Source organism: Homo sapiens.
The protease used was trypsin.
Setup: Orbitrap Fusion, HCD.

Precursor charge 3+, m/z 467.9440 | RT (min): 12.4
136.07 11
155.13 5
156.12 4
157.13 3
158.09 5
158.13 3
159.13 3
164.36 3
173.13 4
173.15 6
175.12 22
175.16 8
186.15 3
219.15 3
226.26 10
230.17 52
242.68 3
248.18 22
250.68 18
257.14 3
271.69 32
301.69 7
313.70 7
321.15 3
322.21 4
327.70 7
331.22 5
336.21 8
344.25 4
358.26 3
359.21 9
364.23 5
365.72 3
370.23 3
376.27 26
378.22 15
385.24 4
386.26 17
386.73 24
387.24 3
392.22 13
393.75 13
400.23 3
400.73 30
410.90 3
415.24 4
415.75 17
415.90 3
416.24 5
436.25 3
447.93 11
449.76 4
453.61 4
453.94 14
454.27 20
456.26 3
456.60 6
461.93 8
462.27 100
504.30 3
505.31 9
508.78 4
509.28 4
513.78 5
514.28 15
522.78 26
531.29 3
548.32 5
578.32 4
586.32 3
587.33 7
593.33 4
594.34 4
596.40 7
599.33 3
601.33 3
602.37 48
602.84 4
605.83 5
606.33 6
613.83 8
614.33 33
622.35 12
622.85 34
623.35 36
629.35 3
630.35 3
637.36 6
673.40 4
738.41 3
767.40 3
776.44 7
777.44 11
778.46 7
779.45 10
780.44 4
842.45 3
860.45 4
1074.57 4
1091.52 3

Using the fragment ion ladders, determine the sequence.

The neutral mass of the precursor (m/z 467.9440, 3+) is 1400.810 Da.

y series, C-terminal end first, starting from the mass of water plus a proton (19.018):
y1 376.27: +357.25 = K(+229.16)
y2 505.31: +129.04 = E
y3 602.37: +97.06 = P
y5 860.45: +258.08 = tentatively E + E
MH+ - last y ion: 541.37 = tentatively R + R, after taking off the terminal +229.16

The steps fix <gap 541.37><gap 258.08>PEK(+229.16), where a mass stands for residues that they leave open.

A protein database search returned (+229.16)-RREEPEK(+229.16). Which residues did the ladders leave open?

541.37: (+229.16)-RR, 541.365 by calculation
258.08: EE, 258.085 by calculation
The peptide's calculated mass is 1400.814 Da.

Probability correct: 98%
Peak labels: 230.17 is intact tag | 271.69 is b2^2 | 301.69 is y3^2 | 327.70 is b3-17^2 | 336.21 is b3^2 | 358.26 is y1-18 | 376.27 is y1 | 386.26 is b1 | 392.22 is b4-17^2 | 400.73 is b4^2 | 461.93 is prec-18^3 | 462.27 is prec-17^3 | 505.31 is y2 | 508.78 is y6^2 | 513.78 is b6^2 | 602.37 is y3 | 842.45 is y5-18 | 860.45 is y5